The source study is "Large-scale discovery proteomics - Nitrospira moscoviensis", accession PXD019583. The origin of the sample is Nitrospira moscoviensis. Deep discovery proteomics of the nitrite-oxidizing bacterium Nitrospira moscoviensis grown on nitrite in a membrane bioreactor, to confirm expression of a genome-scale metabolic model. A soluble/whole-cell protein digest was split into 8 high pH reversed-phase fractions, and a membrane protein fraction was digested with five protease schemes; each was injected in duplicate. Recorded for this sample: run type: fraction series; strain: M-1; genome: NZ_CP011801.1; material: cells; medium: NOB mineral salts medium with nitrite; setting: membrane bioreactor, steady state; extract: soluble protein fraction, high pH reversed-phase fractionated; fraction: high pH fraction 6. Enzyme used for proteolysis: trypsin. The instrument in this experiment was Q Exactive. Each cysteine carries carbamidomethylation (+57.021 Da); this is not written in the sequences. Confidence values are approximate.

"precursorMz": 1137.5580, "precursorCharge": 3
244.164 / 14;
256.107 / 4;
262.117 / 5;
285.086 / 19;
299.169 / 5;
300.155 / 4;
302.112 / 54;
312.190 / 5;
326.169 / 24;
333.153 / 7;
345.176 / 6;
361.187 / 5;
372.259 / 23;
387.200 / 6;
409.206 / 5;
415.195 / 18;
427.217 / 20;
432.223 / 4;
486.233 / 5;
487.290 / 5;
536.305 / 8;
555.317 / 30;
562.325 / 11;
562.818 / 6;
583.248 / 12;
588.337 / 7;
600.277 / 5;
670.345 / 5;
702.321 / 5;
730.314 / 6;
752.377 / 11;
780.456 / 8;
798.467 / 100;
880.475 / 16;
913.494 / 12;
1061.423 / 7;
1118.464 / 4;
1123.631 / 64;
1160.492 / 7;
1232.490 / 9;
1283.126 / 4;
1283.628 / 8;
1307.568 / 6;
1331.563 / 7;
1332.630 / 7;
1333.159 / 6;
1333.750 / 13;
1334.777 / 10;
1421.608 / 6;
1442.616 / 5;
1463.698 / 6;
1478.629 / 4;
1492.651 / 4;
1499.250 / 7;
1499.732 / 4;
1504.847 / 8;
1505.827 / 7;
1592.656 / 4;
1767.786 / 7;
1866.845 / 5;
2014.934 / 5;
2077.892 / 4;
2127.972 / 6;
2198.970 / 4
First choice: WDIANFVNSLCERDADGNPLPIDPLTDKPK
Confidence in the match: 0.90
Modified residues: only the fixed ones
Elemental formula: C150H232N40O49S
Mass error: -2.7 ppm
Matched intensity: 64%
Bond coverage: 13 of 29
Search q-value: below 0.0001
From protein: Putative Nitrite oxidoreductase, cytochrome c containing membrane subunit (NITMOv2_3640, A0A0K2GHE3)
Protein positions: 275-304
Organism: Nitrospira moscoviensis
Observed mass: 3409.652 Da
Stretches of unproven order: W1-D2, F6-V7, N8-N18, P19-L20, P21-I22, P24-L25, P29-K30
Marked peaks:
244.164 / 14 <y2>;
256.107 / 4 <unassigned>;
262.117 / 5 <NF internal>;
285.086 / 19 <unassigned>;
299.169 / 5 <IAN internal>;
300.155 / 4 <DIA internal>;
302.112 / 54 <b2>;
312.190 / 5 <PLT internal>;
326.169 / 24 <PID internal>;
333.153 / 7 <ANF internal>;
345.176 / 6 <TDK internal>;
361.187 / 5 <NFV internal>;
372.259 / 23 <y3>;
387.200 / 6 <a3>;
409.206 / 5 <unassigned>;
415.195 / 18 <b3>;
427.217 / 20 <DPLT internal>;
432.223 / 4 <ANFV internal>;
486.233 / 5 <b4>;
487.290 / 5 <y4>;
536.305 / 8 <PLPID internal>;
555.317 / 30 <unassigned>;
562.325 / 11 <y10++>;
562.818 / 6 <unassigned>;
583.248 / 12 <b5-NH3>;
588.337 / 7 <y5>;
600.277 / 5 <b5>;
670.345 / 5 <unassigned>;
702.321 / 5 <unassigned>;
730.314 / 6 <b6-NH3>;
752.377 / 11 <unassigned>;
780.456 / 8 <y7-H2O>;
798.467 / 100 <y7>;
880.475 / 16 <unassigned>;
913.494 / 12 <y8>;
1061.423 / 7 <unassigned>;
1118.464 / 4 <unassigned>;
1123.631 / 64 <y10>;
1160.492 / 7 <unassigned>;
1232.490 / 9 <unassigned>;
1283.126 / 4 <y23++>;
1283.628 / 8 <y23++ isotope>;
1307.568 / 6 <unassigned>;
1331.563 / 7 <unassigned>;
1332.630 / 7 <unassigned>;
1333.159 / 6 <unassigned>;
1333.750 / 13 <unassigned>;
1334.777 / 10 <unassigned>;
1421.608 / 6 <unassigned>;
1442.616 / 5 <unassigned>;
1463.698 / 6 <unassigned>;
1478.629 / 4 <unassigned>;
1492.651 / 4 <unassigned>;
1499.250 / 7 <unassigned>;
1499.732 / 4 <unassigned>;
1504.847 / 8 <unassigned>;
1505.827 / 7 <unassigned>;
1592.656 / 4 <unassigned>;
1767.786 / 7 <unassigned>;
1866.845 / 5 <unassigned>;
2014.934 / 5 <unassigned>;
2077.892 / 4 <b18>;
2127.972 / 6 <unassigned>;
2198.970 / 4 <unassigned>